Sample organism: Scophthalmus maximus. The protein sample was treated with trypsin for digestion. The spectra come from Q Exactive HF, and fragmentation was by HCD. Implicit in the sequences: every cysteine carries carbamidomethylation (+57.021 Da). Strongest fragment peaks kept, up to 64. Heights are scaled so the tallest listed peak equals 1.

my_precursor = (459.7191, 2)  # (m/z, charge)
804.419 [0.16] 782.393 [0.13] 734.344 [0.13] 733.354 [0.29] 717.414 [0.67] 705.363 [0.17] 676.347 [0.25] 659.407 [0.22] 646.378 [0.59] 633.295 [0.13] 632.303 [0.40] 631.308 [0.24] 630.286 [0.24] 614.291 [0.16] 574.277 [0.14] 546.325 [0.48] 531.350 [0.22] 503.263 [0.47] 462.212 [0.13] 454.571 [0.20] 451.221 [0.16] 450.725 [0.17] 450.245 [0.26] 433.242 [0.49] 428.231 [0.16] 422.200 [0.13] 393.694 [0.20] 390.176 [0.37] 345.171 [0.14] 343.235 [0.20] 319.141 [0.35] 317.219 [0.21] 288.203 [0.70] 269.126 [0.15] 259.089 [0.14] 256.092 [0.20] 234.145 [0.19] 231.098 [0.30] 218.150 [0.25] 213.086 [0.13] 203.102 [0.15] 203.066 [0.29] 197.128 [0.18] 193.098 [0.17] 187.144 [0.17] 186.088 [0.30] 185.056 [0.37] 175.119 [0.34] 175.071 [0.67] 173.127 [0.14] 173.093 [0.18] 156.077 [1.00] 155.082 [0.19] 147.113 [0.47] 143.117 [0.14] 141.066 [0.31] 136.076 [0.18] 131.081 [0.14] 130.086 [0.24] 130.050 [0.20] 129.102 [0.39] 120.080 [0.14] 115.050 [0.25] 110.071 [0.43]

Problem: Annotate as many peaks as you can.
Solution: 156.077 = y(1) +H, 319.141 = y(2) +Y, 390.176 = y(3) +A, 503.263 = y(4) +I, 632.303 = y(5) +E, 733.354 = y(6) +T, 115.050 = b(2) +GG, 186.088 = b(3) +A, 614.291 = y(5)-H2O, 393.694 = y(7)-H2O^2, 422.200 = y(8)-H2O^2, 269.126 = b(4)-H2O, 110.071 = H immonium, 136.076 = Y immonium

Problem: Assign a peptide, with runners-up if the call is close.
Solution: GGATEIAYH (prob. 0.99)

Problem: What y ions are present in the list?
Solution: y1, y2, y3, y4, y5 and y6.